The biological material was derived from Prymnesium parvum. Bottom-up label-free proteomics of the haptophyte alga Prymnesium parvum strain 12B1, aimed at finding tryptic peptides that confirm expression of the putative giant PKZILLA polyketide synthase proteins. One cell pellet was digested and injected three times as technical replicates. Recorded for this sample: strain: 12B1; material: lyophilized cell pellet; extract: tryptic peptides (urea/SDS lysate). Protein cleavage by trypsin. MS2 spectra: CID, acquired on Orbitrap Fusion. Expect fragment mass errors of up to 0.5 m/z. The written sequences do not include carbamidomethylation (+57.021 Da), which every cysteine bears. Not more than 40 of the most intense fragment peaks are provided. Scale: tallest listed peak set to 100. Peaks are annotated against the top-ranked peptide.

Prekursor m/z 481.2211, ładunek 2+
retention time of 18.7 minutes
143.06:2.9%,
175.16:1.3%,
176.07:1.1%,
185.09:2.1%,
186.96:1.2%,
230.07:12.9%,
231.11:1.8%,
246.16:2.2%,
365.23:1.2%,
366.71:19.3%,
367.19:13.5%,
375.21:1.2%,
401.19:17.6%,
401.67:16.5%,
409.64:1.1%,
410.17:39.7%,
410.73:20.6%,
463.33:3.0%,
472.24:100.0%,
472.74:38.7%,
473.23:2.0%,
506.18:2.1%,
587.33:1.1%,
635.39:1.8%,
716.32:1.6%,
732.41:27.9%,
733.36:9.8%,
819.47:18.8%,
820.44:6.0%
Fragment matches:
y_1	175.16
y_2	246.16
y_3	375.21
y_4	506.18
y_6	732.41
y_6^2+	366.71
y_7	819.47
y_7^2+	410.17
b_2	143.06
b_3	230.07
b_6	587.33
b_7	716.32
y_7-H2O^2+	401.19
precursor-H2O^2+	472.24
y_6 isotope	733.36
y_7 isotope	820.44
Match: AASPEMEAR
Estimated confidence: confident
Other candidates: none in contention
Formula: C38H64N12O15S
Matched intensity: 72%
Cleavages seen: 6 of 8
Protein: AAA+ ATPase domain-containing protein (AB1Y20_006266, A0AB34J1D8)
Measured neutral mass: 960.428 Da